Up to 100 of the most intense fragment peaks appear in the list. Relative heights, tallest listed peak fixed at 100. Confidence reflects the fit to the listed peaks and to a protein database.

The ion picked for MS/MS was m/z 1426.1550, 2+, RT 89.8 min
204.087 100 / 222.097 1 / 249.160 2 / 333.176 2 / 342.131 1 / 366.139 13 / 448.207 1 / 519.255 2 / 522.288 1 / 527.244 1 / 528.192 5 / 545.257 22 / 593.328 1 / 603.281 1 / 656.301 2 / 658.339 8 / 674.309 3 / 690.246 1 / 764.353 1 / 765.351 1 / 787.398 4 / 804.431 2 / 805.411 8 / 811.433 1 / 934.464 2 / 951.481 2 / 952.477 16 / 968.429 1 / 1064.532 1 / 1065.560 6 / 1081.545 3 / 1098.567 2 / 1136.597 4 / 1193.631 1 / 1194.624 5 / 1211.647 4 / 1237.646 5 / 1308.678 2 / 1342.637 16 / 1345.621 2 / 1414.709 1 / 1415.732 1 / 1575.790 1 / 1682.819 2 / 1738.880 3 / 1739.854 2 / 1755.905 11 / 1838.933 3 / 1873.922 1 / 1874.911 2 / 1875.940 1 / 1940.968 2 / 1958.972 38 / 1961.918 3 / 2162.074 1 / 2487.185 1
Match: YLGN(HexNAc3Hex3)ATAIFFLPDEGK 90%
PTMs: an N-glycan of composition HexNAc3Hex3 on N4
Formula: C125H191N21O54
Matched intensity: 81%
Backbone bonds with an ion: 9 of 15
Precursor neutral mass: 2850.295 Da
Order not fixed by the main ion series: Y1-A5, E14-K16
Assigned peaks: y3 +EGK at 333.176, y4 +D at 448.207, y5 +P at 545.257, y6 +L at 658.339, y7 +F at 805.411, y8 +F at 952.477, y9 +I at 1065.560, y10 +A at 1136.597, y11 +T at 1237.646, b5 at 519.255, b8 +TAI at 804.431, b10 +FF at 1098.567, b11 +L at 1211.647, y5-18 at 527.244, b6-17 at 603.281, b7-17 at 674.309, b8-17 at 787.398, b9-17 at 934.464, b11-18 at 1193.631, b11-17 at 1194.624, a2 at 249.160, oxonium HexNAc at 204.087, oxonium HexHexNAc at 366.139, oxonium Hex2HexNAc at 528.192, Y0 at 1755.905, Y1 at 1958.972, int(PDE) at 342.131

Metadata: organism=Homo sapiens. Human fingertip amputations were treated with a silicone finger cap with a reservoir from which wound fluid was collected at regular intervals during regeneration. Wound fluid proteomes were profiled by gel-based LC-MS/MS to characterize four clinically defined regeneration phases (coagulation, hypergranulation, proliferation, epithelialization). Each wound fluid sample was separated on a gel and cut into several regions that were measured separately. Experimental condition: material: wound fluid; clinical group: fingertip amputation wound; treatment: silicone finger cap. Enzymatic digestion was performed using trypsin. Run on Q Exactive HF.